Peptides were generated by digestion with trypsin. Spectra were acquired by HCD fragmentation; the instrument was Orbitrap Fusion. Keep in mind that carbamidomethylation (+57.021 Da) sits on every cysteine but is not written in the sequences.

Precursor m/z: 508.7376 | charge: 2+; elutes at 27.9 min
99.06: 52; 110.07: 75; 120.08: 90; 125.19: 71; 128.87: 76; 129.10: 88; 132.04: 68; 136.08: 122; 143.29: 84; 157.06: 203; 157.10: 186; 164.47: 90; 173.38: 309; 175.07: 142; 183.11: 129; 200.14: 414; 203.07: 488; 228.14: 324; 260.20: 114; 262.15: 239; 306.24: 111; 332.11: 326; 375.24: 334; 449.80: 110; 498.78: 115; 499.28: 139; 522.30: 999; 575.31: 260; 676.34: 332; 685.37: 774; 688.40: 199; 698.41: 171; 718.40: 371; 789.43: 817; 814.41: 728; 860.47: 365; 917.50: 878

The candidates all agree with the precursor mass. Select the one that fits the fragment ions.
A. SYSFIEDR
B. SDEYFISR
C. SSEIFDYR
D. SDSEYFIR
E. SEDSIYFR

B, peptide SDEYFISR.

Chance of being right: 99%
Explained peaks:
mz,ion
262.15,y2 +SR
375.24,y3 +I
522.30,y4 +F
685.37,y5 +Y
814.41,y6 +E
203.07,b2 +SD
332.11,b3 +E
175.07,a2
120.08,imm F
136.08,imm Y